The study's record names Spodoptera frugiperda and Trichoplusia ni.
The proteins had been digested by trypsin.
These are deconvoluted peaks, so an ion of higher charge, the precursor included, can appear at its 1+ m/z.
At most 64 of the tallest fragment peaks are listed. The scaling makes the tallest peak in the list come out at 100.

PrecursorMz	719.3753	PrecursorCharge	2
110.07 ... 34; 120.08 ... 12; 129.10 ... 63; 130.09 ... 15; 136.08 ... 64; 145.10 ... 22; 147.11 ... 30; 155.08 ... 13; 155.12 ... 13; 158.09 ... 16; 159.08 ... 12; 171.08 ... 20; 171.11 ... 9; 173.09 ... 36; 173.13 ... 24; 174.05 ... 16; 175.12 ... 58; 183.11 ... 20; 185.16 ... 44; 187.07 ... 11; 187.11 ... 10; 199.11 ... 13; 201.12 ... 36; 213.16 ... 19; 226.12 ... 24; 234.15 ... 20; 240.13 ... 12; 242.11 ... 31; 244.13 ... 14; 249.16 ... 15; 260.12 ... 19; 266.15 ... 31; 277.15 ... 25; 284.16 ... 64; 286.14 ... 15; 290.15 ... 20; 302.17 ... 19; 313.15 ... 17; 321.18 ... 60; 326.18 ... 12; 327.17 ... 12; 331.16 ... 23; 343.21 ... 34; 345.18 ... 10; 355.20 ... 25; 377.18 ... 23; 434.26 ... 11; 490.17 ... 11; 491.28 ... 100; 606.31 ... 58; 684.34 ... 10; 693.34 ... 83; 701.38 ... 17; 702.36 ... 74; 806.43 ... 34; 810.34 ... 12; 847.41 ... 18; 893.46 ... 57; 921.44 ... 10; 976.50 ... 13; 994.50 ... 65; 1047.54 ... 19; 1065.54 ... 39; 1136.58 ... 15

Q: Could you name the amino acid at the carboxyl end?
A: It is lysine (K).

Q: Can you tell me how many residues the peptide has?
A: Its length is 15 residues.

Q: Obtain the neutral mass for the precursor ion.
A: With 1.00728 as the proton mass, (m/z − 1.00728) × 2 = 1436.736 Da.

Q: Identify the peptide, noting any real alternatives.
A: LSTAATSLSN[Deamidated]GISSK
Match confidence: confident

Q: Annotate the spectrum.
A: y1-18 129.10, y1-17 130.09, TA-28 internal 145.10, y1 147.11, TA-18 internal 155.08, GI internal 171.11, TA internal 173.09, a2 173.13, b2-18 183.11, b2 201.12, TAA-18 internal 226.12, y2 234.15, STA-18 internal 242.11, TAA internal 244.13, STA internal 260.12, b3-18 284.16, N[Deamidated]GI internal 286.14, b3 302.17, y3 321.18, STAA internal 331.16, TAAT internal 345.18, b4-18 355.20, y4 434.26, y5 491.28, y6 606.31, y7 693.34, y8 806.43, y9 893.46, y10-18 976.50, y10 994.50, y11-18 1047.54, y11 1065.54, y12 1136.58

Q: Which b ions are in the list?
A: b2 and b3.

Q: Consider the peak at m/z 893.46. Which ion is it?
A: The annotation at m/z 893.46 is y9, which stands for the last 9 residues (SLSNGISSK), charge 1+.